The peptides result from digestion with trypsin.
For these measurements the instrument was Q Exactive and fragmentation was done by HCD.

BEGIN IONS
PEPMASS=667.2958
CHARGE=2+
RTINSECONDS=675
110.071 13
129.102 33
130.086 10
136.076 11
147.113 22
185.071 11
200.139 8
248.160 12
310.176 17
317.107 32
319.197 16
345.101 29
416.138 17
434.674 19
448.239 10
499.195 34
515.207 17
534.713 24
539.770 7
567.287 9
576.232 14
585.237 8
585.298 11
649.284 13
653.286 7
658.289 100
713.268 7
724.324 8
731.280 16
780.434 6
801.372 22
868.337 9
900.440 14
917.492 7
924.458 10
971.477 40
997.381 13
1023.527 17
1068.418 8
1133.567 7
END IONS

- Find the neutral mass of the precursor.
  First m/z − 1.00728, then × 2: 1332.577 Da.

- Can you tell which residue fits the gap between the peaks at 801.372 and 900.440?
  With a residue mass of 99.068, valine (V) matches the gap of 99.068.

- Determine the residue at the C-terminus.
  Lysine, K.

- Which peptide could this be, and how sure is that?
  W[Oxidation]C[Carbamidomethyl]AVSEHEATK (good)

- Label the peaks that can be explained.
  [(147.113, "y1"), (248.160, "y2"), (319.197, "y3"), (448.239, "y4"), (585.298, "y5"), (801.372, "y7"), (900.440, "y8"), (971.477, "y9"), (129.102, "y1-H2O"), (130.086, "y1-NH3"), (567.287, "y5-H2O"), (345.101, "b2-H2O"), (416.138, "b3-H2O"), (515.207, "b4-H2O"), (731.280, "b6-H2O"), (868.337, "b7-H2O"), (434.674, "b7-H2O(2+)"), (997.381, "b8-H2O"), (499.195, "b8-H2O(2+)"), (1068.418, "b9-H2O"), (534.713, "b9-H2O(2+)"), (585.237, "b10-H2O(2+)"), (658.289, "precursor-H2O(2+)"), (110.071, "imm H")]